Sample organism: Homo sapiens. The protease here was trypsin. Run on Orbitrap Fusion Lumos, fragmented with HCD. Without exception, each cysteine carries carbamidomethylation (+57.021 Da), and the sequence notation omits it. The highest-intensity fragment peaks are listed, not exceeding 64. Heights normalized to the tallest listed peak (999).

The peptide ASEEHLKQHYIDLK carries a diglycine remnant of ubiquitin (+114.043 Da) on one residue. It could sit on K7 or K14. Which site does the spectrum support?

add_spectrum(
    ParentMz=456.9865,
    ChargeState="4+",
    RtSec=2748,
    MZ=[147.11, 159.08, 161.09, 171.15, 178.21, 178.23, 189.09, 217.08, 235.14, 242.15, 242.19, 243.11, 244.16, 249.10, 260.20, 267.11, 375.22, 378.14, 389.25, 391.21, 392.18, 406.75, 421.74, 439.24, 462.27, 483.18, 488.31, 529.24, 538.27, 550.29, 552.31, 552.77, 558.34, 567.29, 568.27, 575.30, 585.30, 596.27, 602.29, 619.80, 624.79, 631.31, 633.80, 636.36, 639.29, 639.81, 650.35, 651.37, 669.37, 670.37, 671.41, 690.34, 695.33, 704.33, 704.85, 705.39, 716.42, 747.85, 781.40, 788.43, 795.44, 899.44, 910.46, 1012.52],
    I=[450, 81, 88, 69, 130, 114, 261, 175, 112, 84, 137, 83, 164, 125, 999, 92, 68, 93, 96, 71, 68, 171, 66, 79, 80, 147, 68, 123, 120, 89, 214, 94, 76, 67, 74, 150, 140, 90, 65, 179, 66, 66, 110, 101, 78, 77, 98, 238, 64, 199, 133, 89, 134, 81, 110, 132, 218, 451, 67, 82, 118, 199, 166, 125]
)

Result: site K7, ASEEHLK(+114.04)QHYIDLK. Looking at y1 at 147.11, y2 at 260.20 and y5 at 651.37, the match is with K7, not with K14.

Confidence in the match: 99%
Fragment assignments: 147.11 -> y1, 260.20 -> y2, 375.22 -> y3, 488.31 -> y4, 651.37 -> y5, 788.43 -> y6, 636.36 -> y9(2+), 585.30 -> y13(3+), 159.08 -> b2, 242.19 -> y2-H2O, 392.18 -> int YID, 483.18 -> int SEEH, 529.24 -> int HYID